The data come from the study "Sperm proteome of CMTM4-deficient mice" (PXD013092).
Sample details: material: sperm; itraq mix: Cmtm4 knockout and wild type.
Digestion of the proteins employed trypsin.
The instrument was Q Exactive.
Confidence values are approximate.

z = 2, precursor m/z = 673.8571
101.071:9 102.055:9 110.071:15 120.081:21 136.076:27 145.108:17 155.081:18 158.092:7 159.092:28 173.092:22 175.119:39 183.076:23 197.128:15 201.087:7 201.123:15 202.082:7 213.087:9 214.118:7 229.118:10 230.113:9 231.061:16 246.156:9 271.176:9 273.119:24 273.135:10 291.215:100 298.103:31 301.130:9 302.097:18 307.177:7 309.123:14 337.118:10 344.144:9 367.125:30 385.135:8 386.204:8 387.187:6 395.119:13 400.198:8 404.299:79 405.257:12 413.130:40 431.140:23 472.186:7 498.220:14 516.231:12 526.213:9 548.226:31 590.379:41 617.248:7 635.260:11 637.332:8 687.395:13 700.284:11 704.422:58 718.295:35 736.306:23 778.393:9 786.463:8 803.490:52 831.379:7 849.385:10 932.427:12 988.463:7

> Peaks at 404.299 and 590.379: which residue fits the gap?
For a gap of 186.080, the match is tryptophan (W), with residue mass 186.079.

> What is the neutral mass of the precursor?
The value is 1345.700 Da, the product of (m/z − 1.00728) and 2.

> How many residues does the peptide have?
Peptide length = 10 residues.

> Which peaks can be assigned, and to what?
291.215 (y1), 404.299 (y2), 590.379 (y3), 704.422 (y4), 803.490 (y5), 201.087 (b2), 431.140 (b4), 687.395 (y4-NH3), 786.463 (y5-NH3), 183.076 (b2-H2O), 298.103 (b3-H2O), 413.130 (b4-H2O), 526.213 (b5-H2O), 102.055 (a1), 173.092 (a2), 201.123 (internal DI-CO), 214.118 (internal VN), 229.118 (internal DI), 231.061 (internal DD), 273.135 (internal NW-CO), 301.130 (internal NW), 302.097 (internal ADD), 344.144 (internal DDI), 400.198 (internal VNW), 159.092 (imm(W)), 145.108 (cleaved tag)

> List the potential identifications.
1) EADDIVNWLK(itraq4), probability 99%

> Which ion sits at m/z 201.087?
m/z 201.087 represents b2, namely the first 2 residues (EA), charge 1+.

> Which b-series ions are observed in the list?
b2 and b4.

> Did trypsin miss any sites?
It has none.